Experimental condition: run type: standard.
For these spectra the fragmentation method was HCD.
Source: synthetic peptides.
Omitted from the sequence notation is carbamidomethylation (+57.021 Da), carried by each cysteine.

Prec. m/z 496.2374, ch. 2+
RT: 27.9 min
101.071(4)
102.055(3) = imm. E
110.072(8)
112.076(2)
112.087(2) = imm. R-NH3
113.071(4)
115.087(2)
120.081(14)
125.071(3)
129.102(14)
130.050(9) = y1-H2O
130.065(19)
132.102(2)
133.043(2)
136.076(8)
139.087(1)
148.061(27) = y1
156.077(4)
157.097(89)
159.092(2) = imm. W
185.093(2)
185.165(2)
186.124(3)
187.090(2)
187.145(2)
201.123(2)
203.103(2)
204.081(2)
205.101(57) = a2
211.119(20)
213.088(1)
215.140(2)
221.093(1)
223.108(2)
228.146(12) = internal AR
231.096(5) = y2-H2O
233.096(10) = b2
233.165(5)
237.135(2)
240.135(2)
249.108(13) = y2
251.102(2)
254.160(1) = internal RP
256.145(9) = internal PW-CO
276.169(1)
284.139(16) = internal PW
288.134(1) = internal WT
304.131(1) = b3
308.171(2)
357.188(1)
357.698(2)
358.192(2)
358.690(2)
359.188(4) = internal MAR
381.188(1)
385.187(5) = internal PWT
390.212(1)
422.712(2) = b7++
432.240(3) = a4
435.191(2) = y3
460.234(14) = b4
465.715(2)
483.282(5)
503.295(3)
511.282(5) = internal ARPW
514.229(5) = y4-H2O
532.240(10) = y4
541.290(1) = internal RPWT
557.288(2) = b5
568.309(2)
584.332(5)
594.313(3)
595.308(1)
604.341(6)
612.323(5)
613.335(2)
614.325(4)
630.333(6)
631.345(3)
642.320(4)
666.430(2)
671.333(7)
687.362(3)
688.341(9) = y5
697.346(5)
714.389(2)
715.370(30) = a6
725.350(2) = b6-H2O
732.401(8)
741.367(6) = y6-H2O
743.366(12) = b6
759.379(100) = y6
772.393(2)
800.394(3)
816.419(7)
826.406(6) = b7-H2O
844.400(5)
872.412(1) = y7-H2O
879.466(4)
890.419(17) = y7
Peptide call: TMARPWTE (99%)
Chemical formula: C43H66N12O13S
Calculated mass: 990.4593 Da
Cleavages seen: 7 of 7